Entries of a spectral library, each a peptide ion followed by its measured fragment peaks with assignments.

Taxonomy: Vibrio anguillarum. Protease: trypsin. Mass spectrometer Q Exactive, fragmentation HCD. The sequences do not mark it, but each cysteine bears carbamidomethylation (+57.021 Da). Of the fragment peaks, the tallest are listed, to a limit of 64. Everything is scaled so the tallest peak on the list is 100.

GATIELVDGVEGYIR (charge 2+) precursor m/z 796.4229
mz:110.0717 int:36
mz:120.0811 int:6
mz:129.0661 int:8 <b2>
mz:136.0757 int:11 <immonium Y>
mz:157.0975 int:7 <GV internal>
mz:158.0925 int:6 <y1-NH3>
mz:169.1336 int:17
mz:175.1191 int:48 <y1>
mz:184.1082 int:10
mz:185.0922 int:13
mz:185.1650 int:6 <LV-CO internal>
mz:187.1443 int:35 <TI-CO internal>
mz:197.1286 int:15 <TI-H2O internal>
mz:212.1031 int:74 <b3-H2O>
mz:213.1597 int:6 <LV internal>
mz:215.1392 int:35 <TI internal>
mz:230.1137 int:71 <b3>
mz:243.1341 int:37 <IE internal>
mz:271.1765 int:10 <y2-NH3>
mz:280.1653 int:8
mz:288.2032 int:14 <y2>
mz:297.1924 int:36
mz:298.1769 int:5
mz:311.1713 int:5
mz:315.2031 int:9 <a4>
mz:323.1354 int:13
mz:325.1872 int:45 <b4-H2O>
mz:326.1719 int:12 <TIE-H2O internal>
mz:341.1460 int:20
mz:343.1978 int:18 <b4>
mz:344.1819 int:15 <TIE internal>
mz:351.1781 int:18
mz:353.1833 int:5
mz:356.2180 int:9 <IEL internal>
mz:359.1567 int:6
mz:383.1919 int:6
mz:409.2078 int:8
mz:426.2357 int:10
mz:436.2193 int:13
mz:439.2556 int:6
mz:444.2463 int:7 <a5>
mz:451.2681 int:5 <y3>
mz:454.2301 int:35 <b5-H2O>
mz:457.2667 int:6 <TIEL internal>
mz:464.2630 int:7
mz:472.2411 int:17 <b5>
mz:496.2781 int:7
mz:508.2885 int:52 <y4>
mz:519.2724 int:5
mz:539.3209 int:6
mz:553.2977 int:7
mz:557.3302 int:5 <a6>
mz:567.3144 int:14 <b6-H2O>
mz:585.3243 int:7 <b6>
mz:637.3307 int:28 <y5>
mz:648.3148 int:5
mz:736.3978 int:7 <y6>
mz:793.4208 int:100 <y7>
mz:908.4481 int:86 <y8>
mz:1007.5168 int:61 <y9>
mz:1052.5258 int:7
mz:1120.6014 int:44 <y10>
mz:1231.6356 int:7 <y11-H2O>
mz:1249.6451 int:30 <y11>
Chance of being right: 0.99

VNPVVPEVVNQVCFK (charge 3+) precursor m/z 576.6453
mz:120.0811 int:100 <immonium F>
mz:127.0867 int:7
mz:129.1025 int:59 <y1-H2O>
mz:130.0651 int:5
mz:130.0865 int:24 <y1-NH3>
mz:132.0768 int:7
mz:133.0432 int:5 <immonium C(cam)>
mz:136.0759 int:31
mz:143.0815 int:5
mz:147.1129 int:30 <y1>
mz:155.0815 int:5
mz:159.0765 int:5
mz:159.0918 int:9
mz:159.1128 int:10
mz:169.0973 int:17
mz:169.1337 int:49
mz:171.0918 int:9
mz:171.1495 int:6
mz:173.0559 int:6
mz:173.1285 int:9
mz:175.1192 int:10
mz:183.1130 int:6
mz:183.1494 int:6
mz:186.1238 int:7 <a2>
mz:187.0715 int:5
mz:187.1077 int:6
mz:197.0924 int:13 <b2-NH3>
mz:197.1287 int:66
mz:199.1077 int:10
mz:201.1234 int:13
mz:211.1444 int:6
mz:214.1188 int:35 <b2>
mz:218.1499 int:7
mz:226.0827 int:8
mz:227.1028 int:28
mz:229.1189 int:8
mz:235.1078 int:6
mz:243.1088 int:19
mz:244.1085 int:6
mz:260.1068 int:4
mz:276.1710 int:5 <y2-H2O>
mz:280.1116 int:6
mz:294.1815 int:12 <y2>
mz:296.1973 int:31 <PVV internal>
mz:311.1716 int:19 <b3>
mz:326.1713 int:23 <VPE internal>
mz:342.1776 int:11 <VNQ internal>
mz:343.1609 int:5
mz:365.2188 int:5
mz:382.2454 int:5 <a4>
mz:410.2404 int:22 <b4>
mz:425.2393 int:8 <VVPE internal>
mz:454.2122 int:29 <y3>
mz:478.2786 int:5
mz:489.2677 int:6
mz:492.2826 int:8 <b5-NH3>
mz:509.3087 int:12 <b5>
mz:522.2939 int:8 <PVVPE internal>
mz:553.2800 int:14 <y4>
mz:620.3242 int:5
mz:664.3133 int:5 <y5-NH3>
mz:681.3400 int:6 <y5>
mz:795.3818 int:16 <y6>
mz:894.4489 int:6 <y7>
Chance of being right: 0.99

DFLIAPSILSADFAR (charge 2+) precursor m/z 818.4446
mz:120.0810 int:37 <immonium F>
mz:129.1024 int:18
mz:130.0653 int:6
mz:130.0865 int:5
mz:136.0758 int:11
mz:141.1022 int:4 <AP-CO internal>
mz:147.1128 int:9
mz:157.0972 int:8 <PS-CO internal>
mz:159.0917 int:15
mz:167.0817 int:3 <PS-H2O internal>
mz:169.0972 int:5 <AP internal>
mz:169.1337 int:5
mz:173.1285 int:10 <SI-CO internal>
mz:175.1190 int:15 <y1>
mz:185.0921 int:5 <PS internal>
mz:185.1286 int:4 <IA internal>
mz:185.1650 int:4
mz:187.1442 int:4
mz:197.1286 int:4
mz:199.1805 int:8 <LI-CO internal>
mz:201.1235 int:10 <SI internal>
mz:214.0978 int:6
mz:215.1393 int:4
mz:227.1753 int:7 <LI internal>
mz:228.1346 int:3
mz:229.1184 int:4
mz:230.1136 int:14
mz:231.0979 int:10
mz:233.1646 int:4 <FL-CO internal>
mz:235.1078 int:55 <a2>
mz:243.1343 int:4
mz:244.0929 int:5
mz:248.1605 int:5
mz:255.1087 int:10
mz:261.1594 int:5 <FL internal>
mz:263.1027 int:100 <b2>
mz:273.1194 int:5
mz:280.1660 int:3 <PSI-H2O internal>
mz:283.1404 int:7
mz:289.1188 int:3
mz:298.1767 int:5 <PSI internal>
mz:300.1546 int:5
mz:315.1304 int:4
mz:331.1653 int:6
mz:334.1400 int:10 <ADF internal>
mz:348.1926 int:4 <a3>
mz:360.1911 int:5
mz:368.1932 int:7
mz:376.1866 int:59 <b3>
mz:386.2030 int:4
mz:393.2246 int:20 <y3>
mz:419.2277 int:5
mz:447.2249 int:8
mz:489.2706 int:8 <b4>
mz:515.2471 int:4
mz:538.7903 int:4 <y10²⁺>
mz:666.3204 int:6 <y6>
mz:779.4035 int:8 <y7>
mz:793.4182 int:5
mz:979.5292 int:4 <y9>
mz:1076.5746 int:51 <y10>
mz:1147.6125 int:25 <y11>
mz:1260.6969 int:5 <y12>
mz:1261.7000 int:5 <y12 M+1>
Chance of being right: 0.99